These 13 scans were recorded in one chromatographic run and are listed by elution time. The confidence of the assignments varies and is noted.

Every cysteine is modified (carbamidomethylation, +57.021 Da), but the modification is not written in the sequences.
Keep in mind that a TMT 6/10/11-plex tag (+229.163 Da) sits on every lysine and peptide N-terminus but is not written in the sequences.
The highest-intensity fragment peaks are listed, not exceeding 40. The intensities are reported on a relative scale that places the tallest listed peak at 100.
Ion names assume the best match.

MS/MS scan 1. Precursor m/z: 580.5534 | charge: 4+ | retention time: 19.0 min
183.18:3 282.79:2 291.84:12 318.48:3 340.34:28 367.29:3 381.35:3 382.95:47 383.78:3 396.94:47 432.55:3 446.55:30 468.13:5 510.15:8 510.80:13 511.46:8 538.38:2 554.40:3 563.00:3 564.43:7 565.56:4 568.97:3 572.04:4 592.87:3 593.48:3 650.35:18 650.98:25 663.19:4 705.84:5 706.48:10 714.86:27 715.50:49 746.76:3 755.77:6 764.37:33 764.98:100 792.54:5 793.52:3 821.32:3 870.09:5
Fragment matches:
- b3++, 291.84
- b4++, 340.34
- b1, 367.29
- y4++, 381.35
- b5++, 396.94
- b6++, 446.55
- b2, 468.13
- b7++, 510.80
- a3, 554.40
- y8++, 592.87
- y9++, 650.35
- y10++, 714.86
- y11++, 764.37
- b5, 792.54
- b5 13C, 793.52
Assignment: HTNPIVEN[+0.9840]GQTHPCQK, 0.95
PTMs: deamidation on N8; Elemental formula: C93[13C]8H161N27[15N]2O31S; Calculated mass: 2318.1843 Da; Protein match: Transportin-3 (TNPO3, Q9Y5L0); Neutral mass: 2318.184 Da

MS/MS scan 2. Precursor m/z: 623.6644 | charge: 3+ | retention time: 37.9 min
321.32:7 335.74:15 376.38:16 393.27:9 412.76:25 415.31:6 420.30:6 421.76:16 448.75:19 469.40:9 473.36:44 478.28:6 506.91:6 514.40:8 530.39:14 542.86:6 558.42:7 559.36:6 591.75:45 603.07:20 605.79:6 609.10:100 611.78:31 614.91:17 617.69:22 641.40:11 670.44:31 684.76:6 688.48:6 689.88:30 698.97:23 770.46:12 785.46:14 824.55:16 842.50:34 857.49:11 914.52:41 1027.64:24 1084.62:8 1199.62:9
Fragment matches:
- b4++, 321.32
- y1, 376.38
- y6++, 393.27
- y7-H2O++, 412.76
- b2, 415.31
- y7++, 421.76
- b7-H2O++, 448.75
- y8-H2O++, 469.40
- y2, 473.36
- y8++, 478.28
- y9++, 506.91
- b8++, 514.40
- y3, 530.39
- b9++, 542.86
- b10++, 591.75
- y11-H2O++, 605.79
- y11++, 614.91
- precursor-H2O+++, 617.69
- b4, 641.40
- b12++, 670.44
- y5, 688.48
- b13-H2O++, 689.88
- b13++, 698.97
- b5, 770.46
- y6, 785.46
- y7-H2O, 824.55
- y7, 842.50
- b6, 857.49
- b7, 914.52
- b8, 1027.64
- b9, 1084.62
Assignment: QGPEESGLGD[-18.0106]GTGPK, 0.50 / QGPEESGLGDGT[-18.0106]GPK, 0.40
The doubt is over which residue is modified.
Protein match: Unconventional myosin-XVIIIa (MYO18A, Q92614); Neutral mass: 1867.971 Da

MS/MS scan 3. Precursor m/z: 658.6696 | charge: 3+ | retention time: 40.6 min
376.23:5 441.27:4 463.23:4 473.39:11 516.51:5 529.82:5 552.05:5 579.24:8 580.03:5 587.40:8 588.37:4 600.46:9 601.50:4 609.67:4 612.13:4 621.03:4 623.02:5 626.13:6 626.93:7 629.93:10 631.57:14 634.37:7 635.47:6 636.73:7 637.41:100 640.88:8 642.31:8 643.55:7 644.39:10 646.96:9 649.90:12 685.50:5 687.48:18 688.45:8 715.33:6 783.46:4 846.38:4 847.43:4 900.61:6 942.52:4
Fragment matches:
- y8++, 516.51
- y4, 587.40
- b4, 600.46
- b4 13C, 601.50
- b11++, 629.93
- b5 or y12++, 687.48
- y5, 715.33
- y6, 846.38
- b8, 942.52
Assignment: GISISPSAGQMQM[+15.9949]QHR picked at isotope +1, 0.80 / another sequence or form, 0.20
Neutral mass: 1972.987 Da (M+1 peak)

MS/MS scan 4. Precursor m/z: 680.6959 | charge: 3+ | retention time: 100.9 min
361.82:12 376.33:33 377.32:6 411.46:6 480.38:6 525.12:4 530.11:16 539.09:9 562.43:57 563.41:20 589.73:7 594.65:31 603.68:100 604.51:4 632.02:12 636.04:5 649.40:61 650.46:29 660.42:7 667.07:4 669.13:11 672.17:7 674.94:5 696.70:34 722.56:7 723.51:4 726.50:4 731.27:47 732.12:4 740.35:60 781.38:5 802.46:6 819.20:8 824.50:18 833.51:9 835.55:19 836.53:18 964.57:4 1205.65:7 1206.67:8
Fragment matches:
- b4++, 361.82
- y1, 376.33
- y1 13C, 377.32
- b5++, 411.46
- b2, 480.38
- b8-H2O++, 530.11
- b8++, 539.09
- y2, 562.43
- y2 13C, 563.41
- b9++, 603.68
- y3, 649.40
- y3 13C, 650.46
- precursor-H2O+++, 674.94
- b10++, 696.70
- b4, 722.56
- b4 13C, 723.51
- b11++, 740.35
- y4, 835.55
- y5, 964.57
- b9, 1205.65
Assignment: LHNQVN[-17.0265]GTEWSWK, 0.70 / another sequence or form, 0.30
Neutral mass: 2039.066 Da

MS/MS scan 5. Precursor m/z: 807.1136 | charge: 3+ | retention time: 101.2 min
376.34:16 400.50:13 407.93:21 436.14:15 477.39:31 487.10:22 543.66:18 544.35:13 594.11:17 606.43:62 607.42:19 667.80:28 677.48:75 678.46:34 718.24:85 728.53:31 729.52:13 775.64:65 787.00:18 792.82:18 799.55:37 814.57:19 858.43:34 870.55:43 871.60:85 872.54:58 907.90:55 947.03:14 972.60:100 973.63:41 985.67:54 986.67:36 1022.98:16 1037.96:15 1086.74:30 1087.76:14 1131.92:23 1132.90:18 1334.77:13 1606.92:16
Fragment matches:
- y1, 376.34
- b6++, 400.50
- y5++, 407.93
- y6++ or b7++, 436.14
- y2, 477.39
- y7++, 487.10
- y8++ or b9++, 543.66
- y9++, 594.11
- y3, 606.43
- y3 13C, 607.42
- b11++ or y10++, 667.80
- y4, 677.48
- y4 13C, 678.46
- y11++, 718.24
- b5, 728.53
- b5 13C, 729.52
- y12++, 775.64
- b6, 799.55
- y5, 814.57
- b7, 870.55
- y6, 871.60
- y6 13C, 872.54
- b16++, 907.90
- y7, 972.60
- y7 13C, 973.63
- b8, 985.67
- b8 13C, 986.67
- b18++, 1022.98
- b9, 1086.74
- b9 13C, 1087.76
- b11, 1334.77
Assignment: VQASLAAN[+0.9840]TFTITGHAETK, 0.85 / another sequence or form, 0.15
PTMs: deamidation on N8; Elemental formula: C101[13C]8H177N25[15N]2O34; Calculated mass: 2418.3160 Da; Protein match: Transcription factor BTF3 (BTF3, P20290); Neutral mass: 2418.319 Da

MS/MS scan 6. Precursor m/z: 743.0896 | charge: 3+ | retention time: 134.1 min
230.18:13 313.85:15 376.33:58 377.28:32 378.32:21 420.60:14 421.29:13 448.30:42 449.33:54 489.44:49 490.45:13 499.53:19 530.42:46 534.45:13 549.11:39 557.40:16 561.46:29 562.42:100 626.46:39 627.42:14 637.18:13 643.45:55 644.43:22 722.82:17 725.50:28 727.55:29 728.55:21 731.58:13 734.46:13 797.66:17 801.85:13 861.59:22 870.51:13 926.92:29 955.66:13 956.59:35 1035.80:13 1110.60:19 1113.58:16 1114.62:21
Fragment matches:
- b2++, 230.18
- y3++, 313.85
- y1, 376.33
- y2, 489.44
- y2 13C, 490.45
- b3, 530.42
- y3, 626.46
- y3 13C, 627.42
- b9++, 637.18
- b4, 643.45
- b4 13C, 644.43
- b5-NH3, 725.50
- y4, 727.55
- y10-H2O++, 734.46
- b12++, 801.85
- b14++, 926.92
- y6, 955.66
Assignment: TQAIVCQ[+0.9840]QLDLTHLK, 0.45 / TQAIVCQQ[+0.9840]LDLTHLK, 0.45
The doubt is over which residue is modified.
Protein match: ATP-binding cassette sub-family E member 1 (ABCE1, P61221); Neutral mass: 2226.247 Da

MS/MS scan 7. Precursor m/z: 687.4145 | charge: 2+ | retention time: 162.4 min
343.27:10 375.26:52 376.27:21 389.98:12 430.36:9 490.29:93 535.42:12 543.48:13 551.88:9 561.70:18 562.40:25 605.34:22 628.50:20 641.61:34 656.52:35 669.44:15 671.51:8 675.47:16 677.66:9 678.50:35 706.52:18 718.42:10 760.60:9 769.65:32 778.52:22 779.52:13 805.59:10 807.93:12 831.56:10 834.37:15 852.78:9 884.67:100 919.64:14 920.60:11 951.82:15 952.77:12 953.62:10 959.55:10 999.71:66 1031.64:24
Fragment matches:
- b1, 343.27
- y3, 375.26
- b2, 430.36
- y4, 490.29
- b3, 543.48
- y5, 605.34
- a4, 628.50
- b4, 656.52
- precursor-H2O++, 678.50
- y6, 718.42
- b5, 769.65
- y7, 831.56
- b6, 884.67
- b7, 999.71
- y9, 1031.64
Assignment: LSLLLN[+0.9840]DISR, 0.99
PTMs: deamidation on N6; Elemental formula: C58[13C]4H109N14[15N]O19; Calculated mass: 1372.8129 Da; Protein match: Pachytene checkpoint protein 2 homolog (TRIP13, Q15645); Neutral mass: 1372.814 Da

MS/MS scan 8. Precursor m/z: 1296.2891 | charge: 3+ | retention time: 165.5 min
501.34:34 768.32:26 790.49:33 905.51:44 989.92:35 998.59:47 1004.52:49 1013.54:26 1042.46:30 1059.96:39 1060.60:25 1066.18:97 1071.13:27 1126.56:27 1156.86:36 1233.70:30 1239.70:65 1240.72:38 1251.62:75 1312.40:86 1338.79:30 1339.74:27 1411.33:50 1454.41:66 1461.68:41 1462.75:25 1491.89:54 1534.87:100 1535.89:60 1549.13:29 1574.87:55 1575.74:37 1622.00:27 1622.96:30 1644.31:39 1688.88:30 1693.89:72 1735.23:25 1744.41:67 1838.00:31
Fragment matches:
- y4, 501.34
- y13++, 768.32
- b5, 790.49
- b6, 905.51
- y8, 998.59
- b7, 1004.52
- y9, 1126.56
- y20++, 1156.86
- b9-H2O, 1233.70
- y10, 1239.70
- y10 13C, 1240.72
- b9, 1251.62
- y11, 1338.79
- y11 13C, 1339.74
- b11, 1461.68
- b11 13C, 1462.75
- y13, 1534.87
- y13 13C, 1535.89
- y27++, 1549.13
- b12, 1574.87
- b12 13C, 1575.74
- y14, 1622.00
- y14 13C, 1622.96
- b13, 1688.88
- b29-H2O++ or b29-NH3++, 1735.23
- y16, 1838.00
Assignment: MDQADDVSCPLLNSCLSESPVVLQCTHVTPQR picked at isotope +1, 0.55 / MDQADDVSCPLLN[+0.9840]SCLSESPVVLQCTHVTPQR, 0.30 / MDQADDVSCPLLNSCLSESPVVLQ[+0.9840]CTHVTPQR, 0.05
A deamidated peptide is hard to tell from a heavier isotope of the unmodified one.
Protein match: Breast cancer type 2 susceptibility protein (BRCA2, P51587); Neutral mass: 3885.845 Da (M+1 peak)

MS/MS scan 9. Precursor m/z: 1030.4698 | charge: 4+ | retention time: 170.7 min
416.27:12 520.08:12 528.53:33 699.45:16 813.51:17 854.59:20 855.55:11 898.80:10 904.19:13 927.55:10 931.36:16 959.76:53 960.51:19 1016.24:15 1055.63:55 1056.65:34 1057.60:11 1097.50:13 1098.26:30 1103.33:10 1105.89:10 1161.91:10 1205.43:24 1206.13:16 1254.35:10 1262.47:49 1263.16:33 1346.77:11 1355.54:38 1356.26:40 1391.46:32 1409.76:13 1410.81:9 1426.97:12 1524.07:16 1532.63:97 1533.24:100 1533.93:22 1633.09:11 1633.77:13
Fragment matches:
- b2, 416.27
- b7++, 528.53
- b4, 699.45
- b5, 813.51
- y8, 854.59
- y8 13C, 855.55
- y23+++, 904.19
- b6, 927.55
- y17++, 959.76
- b7, 1055.63
- b7 13C, 1056.65
- y19++, 1098.26
- y20++, 1161.91
- y21++, 1205.43
- y22++ or b20-H2O++, 1262.47
- y23-H2O++, 1346.77
- y23++, 1355.54
- y24++, 1391.46
- b11, 1409.76
- b11 13C, 1410.81
- y25++, 1426.97
- y27++, 1532.63
Assignment: DAPWNNQPDAAWNSQFEGPWN[+0.9840]SQHEQPPWGGGQR, 0.25 / DAPWNNQPDAAWNSQFEGPWNSQHEQ[+0.9840]PPWGGGQR, 0.15 / DAPWNNQPDAAWNSQFEGPWNSQ[+0.9840]HEQPPWGGGQR, 0.15 / DAPWNNQPDAAWNSQFEGPWNSQHEQPPWGGGQR picked at isotope +1, 0.15 / another sequence or form, 0.30
Neutral mass: 4117.850 Da

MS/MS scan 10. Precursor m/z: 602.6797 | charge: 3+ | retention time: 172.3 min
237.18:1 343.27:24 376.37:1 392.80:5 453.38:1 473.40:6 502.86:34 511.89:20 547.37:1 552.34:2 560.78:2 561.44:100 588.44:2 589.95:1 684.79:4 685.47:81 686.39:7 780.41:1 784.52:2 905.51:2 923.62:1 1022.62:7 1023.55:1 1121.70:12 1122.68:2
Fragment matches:
- b1 or y4++, 343.27
- y1, 376.37
- y5++, 392.80
- y2, 473.40
- b7-H2O++, 502.86
- b7++, 511.89
- b8++, 561.44
- y4, 685.47
- y4 13C, 686.39
- y5, 784.52
- b6, 923.62
- b7, 1022.62
- b7 13C, 1023.55
- b8, 1121.70
- b8 13C, 1122.68
Assignment: IMNTFSVVPS[+27.9949]PK, 0.85 / another sequence or form, 0.15
PTMs: formylation on S10; Elemental formula: C77[13C]8H138N16[15N]2O22S; Calculated mass: 1805.0163 Da; Neutral mass: 1805.017 Da

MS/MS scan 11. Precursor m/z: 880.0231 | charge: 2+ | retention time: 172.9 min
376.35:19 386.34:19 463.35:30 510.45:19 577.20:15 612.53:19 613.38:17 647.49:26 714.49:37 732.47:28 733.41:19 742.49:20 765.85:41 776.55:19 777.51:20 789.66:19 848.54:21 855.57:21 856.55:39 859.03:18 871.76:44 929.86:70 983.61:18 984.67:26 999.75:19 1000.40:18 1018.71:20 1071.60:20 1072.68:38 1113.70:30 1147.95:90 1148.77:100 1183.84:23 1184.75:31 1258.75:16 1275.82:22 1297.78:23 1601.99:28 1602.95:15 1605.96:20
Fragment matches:
- y1, 376.35
- b2, 386.34
- y2, 463.35
- y4, 647.49
- a5, 714.49
- b5, 742.49
- y5, 776.55
- b6, 855.57
- b7, 983.61
- b9, 1183.84
Assignment: GVVQELQQ[+0.9840]AISK, 0.95
PTMs: deamidation on Q8; Elemental formula: C72[13C]8H137N17[15N]2O24; Calculated mass: 1758.0293 Da; Protein match: Elongation factor 1-delta (EEF1D, P29692); Neutral mass: 1758.032 Da

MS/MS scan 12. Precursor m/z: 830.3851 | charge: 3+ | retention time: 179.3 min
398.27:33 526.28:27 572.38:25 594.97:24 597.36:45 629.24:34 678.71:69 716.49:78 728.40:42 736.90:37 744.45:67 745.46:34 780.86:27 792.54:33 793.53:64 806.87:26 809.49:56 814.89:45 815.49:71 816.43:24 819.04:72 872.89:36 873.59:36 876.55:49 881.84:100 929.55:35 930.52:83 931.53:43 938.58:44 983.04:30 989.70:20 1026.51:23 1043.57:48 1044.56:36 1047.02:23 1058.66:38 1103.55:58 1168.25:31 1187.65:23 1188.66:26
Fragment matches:
- y3, 398.27
- y4, 526.28
- b3, 572.38
- y5, 597.36
- y12++, 716.49
- y6, 728.40
- b5, 744.45
- b5 13C, 745.46
- y7, 815.49
- y7 13C, 816.43
- y14++, 873.59
- b13++, 881.84
- y8, 929.55
- b6, 930.52
- b6 13C, 931.53
- y9-NH3, 1026.51
- y9, 1043.57
- y9 13C, 1044.56
- b7, 1058.66
- b8, 1187.65
Assignment: NDITAWQECVNNSMAQLEH, 0.99
PTMs: only the fixed ones; Elemental formula: C101[13C]4H162N29[15N]O36S2; Calculated mass: 2488.1314 Da; Protein match: Pre-mRNA-splicing factor SPF27 (BCAS2, O75934); Neutral mass: 2488.133 Da; Specificity: one end was not made by the enzyme

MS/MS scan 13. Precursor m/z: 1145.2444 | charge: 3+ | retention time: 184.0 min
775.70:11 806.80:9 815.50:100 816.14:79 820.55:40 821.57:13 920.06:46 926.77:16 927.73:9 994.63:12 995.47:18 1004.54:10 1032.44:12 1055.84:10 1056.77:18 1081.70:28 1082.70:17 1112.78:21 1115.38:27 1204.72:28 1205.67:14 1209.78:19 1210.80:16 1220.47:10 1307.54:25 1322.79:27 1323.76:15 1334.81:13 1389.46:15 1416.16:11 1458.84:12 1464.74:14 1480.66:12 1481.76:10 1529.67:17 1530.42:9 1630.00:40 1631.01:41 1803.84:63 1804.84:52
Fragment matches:
- y13++, 815.50
- b6, 820.55
- b6 13C, 821.57
- y7, 995.47
- b8, 1004.54
- y8, 1082.70
- b18++, 1112.78
- b10, 1204.72
- b10 13C, 1205.67
- b20++, 1220.47
- y21++, 1307.54
- y10, 1323.76
- b23++, 1334.81
- b24++, 1416.16
- b12, 1480.66
- b12 13C, 1481.76
- b26++, 1529.67
- b14, 1803.84
- b14 13C, 1804.84
Assignment: YLAGADPSTVEM[+15.9949]CYPPIIQSGGN[+0.9840]YNLK, 0.45 / YLAGADPSTVEM[+15.9949]CYPPIIQ[+0.9840]SGGNYNLK, 0.20 / YLAGADPSTVEM[+15.9949]CYPPIIQSGGNYN[+0.9840]LK, 0.05 / another sequence or form, 0.30
The doubt is over which residue is modified.
Neutral mass: 3432.711 Da

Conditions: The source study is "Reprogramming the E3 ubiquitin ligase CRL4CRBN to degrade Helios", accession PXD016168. The sample analysed here came from Homo sapiens. Recorded for this sample: run type: fraction series; strain: Jurkat; material: cells; health: T-cell acute lymphoblastic leukemia cell line; time: 4 hours; tmt channels: vehicle (DMSO) x3, ALV1 1 µM, ALV2 1 µM; fraction: 16. The digestion used trypsin. Fragmentation by CID; spectra measured on Orbitrap Fusion Lumos. MS2 resolution: low (0.5 m/z tolerance).